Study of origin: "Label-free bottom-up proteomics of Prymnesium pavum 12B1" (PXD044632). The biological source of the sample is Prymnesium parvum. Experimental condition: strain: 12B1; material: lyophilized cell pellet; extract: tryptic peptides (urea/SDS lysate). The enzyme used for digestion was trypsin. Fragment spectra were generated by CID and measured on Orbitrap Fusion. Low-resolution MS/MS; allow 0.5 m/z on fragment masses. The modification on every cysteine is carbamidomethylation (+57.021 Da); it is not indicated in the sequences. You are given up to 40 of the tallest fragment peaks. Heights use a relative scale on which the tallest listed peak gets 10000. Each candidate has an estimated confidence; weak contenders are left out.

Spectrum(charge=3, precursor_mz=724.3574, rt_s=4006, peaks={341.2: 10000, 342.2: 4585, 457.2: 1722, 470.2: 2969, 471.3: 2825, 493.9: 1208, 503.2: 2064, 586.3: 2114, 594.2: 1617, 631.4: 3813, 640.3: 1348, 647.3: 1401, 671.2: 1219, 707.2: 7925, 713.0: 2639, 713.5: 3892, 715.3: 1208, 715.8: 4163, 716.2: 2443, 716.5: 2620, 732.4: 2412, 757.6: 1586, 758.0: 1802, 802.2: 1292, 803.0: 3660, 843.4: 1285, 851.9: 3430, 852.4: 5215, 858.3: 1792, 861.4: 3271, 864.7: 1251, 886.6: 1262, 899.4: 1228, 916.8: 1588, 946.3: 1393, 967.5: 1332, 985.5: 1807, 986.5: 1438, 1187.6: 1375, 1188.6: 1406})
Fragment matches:
| m/z | ion |
|---|---|
| 341.2 | y3 |
| 457.2 | b5 |
| 470.2 | y4 |
| 493.9 | y10(2+) |
| 594.2 | y13(2+) |
| 640.3 | y6 |
| 757.6 | b17-18(2+) |
| 802.2 | b18(2+) |
| 851.9 | b19(2+) |
| 858.3 | y18(2+) |
| 899.4 | y9 |
| 967.5 | b10-17 |
| 1187.6 | y13 |
Best match: QAVGTPAMEVSGGSSTAAVEPPK
Conf.: 0.90
Formula: C91H151N25O34S
Calculated mass: 2170.0576 Da
Precursor mass error: -3.3 ppm
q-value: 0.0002
Taxon: Prymnesium parvum
Stretches of unproven order: Q1-T5, P6-V10, S11-G13, S15-A17, P21-K23